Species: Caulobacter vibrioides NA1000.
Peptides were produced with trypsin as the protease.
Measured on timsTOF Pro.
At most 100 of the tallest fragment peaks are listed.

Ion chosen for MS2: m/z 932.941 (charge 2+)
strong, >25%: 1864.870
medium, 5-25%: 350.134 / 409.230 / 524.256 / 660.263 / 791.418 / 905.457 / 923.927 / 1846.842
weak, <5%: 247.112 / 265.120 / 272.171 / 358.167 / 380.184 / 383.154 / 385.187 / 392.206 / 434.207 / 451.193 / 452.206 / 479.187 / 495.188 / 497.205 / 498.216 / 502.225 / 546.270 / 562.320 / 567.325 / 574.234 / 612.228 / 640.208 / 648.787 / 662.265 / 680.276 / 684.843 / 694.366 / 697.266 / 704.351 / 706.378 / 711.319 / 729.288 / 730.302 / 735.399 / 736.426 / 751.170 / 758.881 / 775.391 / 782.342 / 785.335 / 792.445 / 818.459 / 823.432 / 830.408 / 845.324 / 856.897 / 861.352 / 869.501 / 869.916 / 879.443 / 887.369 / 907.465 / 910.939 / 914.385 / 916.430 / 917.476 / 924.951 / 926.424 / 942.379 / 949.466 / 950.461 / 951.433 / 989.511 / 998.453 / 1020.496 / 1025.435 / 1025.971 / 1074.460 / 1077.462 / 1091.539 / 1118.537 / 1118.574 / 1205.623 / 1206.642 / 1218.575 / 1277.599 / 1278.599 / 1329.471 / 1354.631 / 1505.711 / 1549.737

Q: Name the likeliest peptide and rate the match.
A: EYGFYSNVNPAVDHPR (confidence 99%)

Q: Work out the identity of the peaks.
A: [(1864.870, "p"), (791.418, "y7"), (923.927, "p-H2O++"), (905.457, "y8"), (409.230, "y3"), (350.134, "b3"), (524.256, "y4"), (660.263, "b5"), (272.171, "y2"), (265.120, "a2"), (684.843, "y12++"), (1118.574, "y10"), (1205.623, "y11"), (729.288, "b6-H2O"), (861.352, "b7"), (479.187, "b4-H2O"), (694.366, "y6"), (1074.460, "b9"), (392.206, "y3-NH3"), (497.205, "b4")]

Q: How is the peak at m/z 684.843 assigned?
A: At m/z 684.843: y12++, corresponding to the last 12 residues (YSNVNPAVDHPR), charge 2+.